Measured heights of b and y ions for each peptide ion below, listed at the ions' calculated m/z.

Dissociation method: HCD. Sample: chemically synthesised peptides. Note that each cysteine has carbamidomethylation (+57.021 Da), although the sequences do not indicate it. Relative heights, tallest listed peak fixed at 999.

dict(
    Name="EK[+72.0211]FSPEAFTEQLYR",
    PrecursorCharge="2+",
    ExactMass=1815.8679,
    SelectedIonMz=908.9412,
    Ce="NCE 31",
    MZ=[1687.833, 1642.764, 1487.717, 1340.648, 1253.616, 1156.563, 1027.521, 1008.467, 956.484, 809.415, 708.367, 670.828, 627.312, 579.325, 564.266, 477.234, 451.266, 338.182, 330.166, 175.119],
    h=[13, 16, 417, 477, 999, 111, 182, 16, 302, 196, 95, 18, 132, 164, 61, 320, 132, 198, 923, 269],
    ann=["y13+", "b13+", "y12+", "y11+", "y10+", "y9+", "y8+", "b8+", "y7+", "y6+", "y5+", "y11++", "y10++", "y4+", "b4+", "b3+", "y3+", "y2+", "b2+", "y1+"]
)

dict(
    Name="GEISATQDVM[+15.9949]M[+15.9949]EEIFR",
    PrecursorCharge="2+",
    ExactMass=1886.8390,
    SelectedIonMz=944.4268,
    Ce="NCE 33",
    MZ=[1501.666, 1430.629, 1329.581, 1086.496, 987.427, 840.392, 693.357, 665.294, 564.314, 458.225, 435.271, 387.187, 322.187, 300.155, 187.071, 175.119],
    h=[172, 407, 332, 237, 540, 557, 321, 144, 608, 139, 524, 426, 710, 429, 892, 999],
    ann=["y12+", "y11+", "y10+", "y8+", "y7+", "y6+", "y5+", "y10++", "y4+", "b5+", "y3+", "b4+", "y2+", "b3+", "b2+", "y1+"]
)

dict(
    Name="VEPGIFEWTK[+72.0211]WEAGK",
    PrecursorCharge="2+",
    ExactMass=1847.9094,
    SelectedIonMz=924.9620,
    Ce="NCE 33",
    MZ=[1620.806, 1523.753, 1353.647, 1206.579, 1077.536, 891.457, 810.906, 790.409, 590.293, 404.214, 275.171, 229.118, 204.134, 147.113],
    h=[263, 343, 999, 726, 694, 431, 597, 327, 309, 337, 469, 369, 332, 770],
    ann=["y13+", "y12+", "y10+", "y9+", "y8+", "y7+", "y13++", "y6+", "y5+", "y4+", "y3+", "b2+", "y2+", "y1+"]
)

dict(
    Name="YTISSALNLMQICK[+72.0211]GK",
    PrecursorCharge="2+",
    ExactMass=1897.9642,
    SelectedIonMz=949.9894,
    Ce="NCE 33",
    MZ=[404.250, 265.118, 204.134, 147.113],
    h=[787, 999, 375, 400],
    ann=["y3+", "b2+", "y2+", "y1+"]
)

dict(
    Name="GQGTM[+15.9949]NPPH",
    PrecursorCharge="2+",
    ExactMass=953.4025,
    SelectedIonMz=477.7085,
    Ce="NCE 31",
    MZ=[769.330, 712.308, 702.288, 611.261, 605.235, 491.192, 464.225, 385.169, 350.182, 344.156, 306.134, 253.130, 243.109, 186.087, 156.077],
    h=[414, 152, 7, 168, 16, 3, 260, 17, 999, 36, 92, 313, 57, 722, 392],
    ann=["y7+", "y6+", "b7+", "y5+", "b6+", "b5+", "y4+", "y7++", "y3+", "b4+", "y5++", "y2+", "b3+", "b2+", "y1+"]
)

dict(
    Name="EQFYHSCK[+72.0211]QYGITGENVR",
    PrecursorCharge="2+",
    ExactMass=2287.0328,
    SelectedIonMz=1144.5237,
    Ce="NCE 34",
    MZ=[1336.686, 1136.569, 1008.511, 845.448, 705.299, 675.342, 574.294, 405.177, 388.230, 258.108, 175.119],
    h=[284, 370, 641, 827, 194, 332, 369, 487, 307, 926, 999],
    ann=["y11+", "y10+", "y9+", "y8+", "b5+", "y6+", "y5+", "b3+", "y3+", "b2+", "y1+"]
)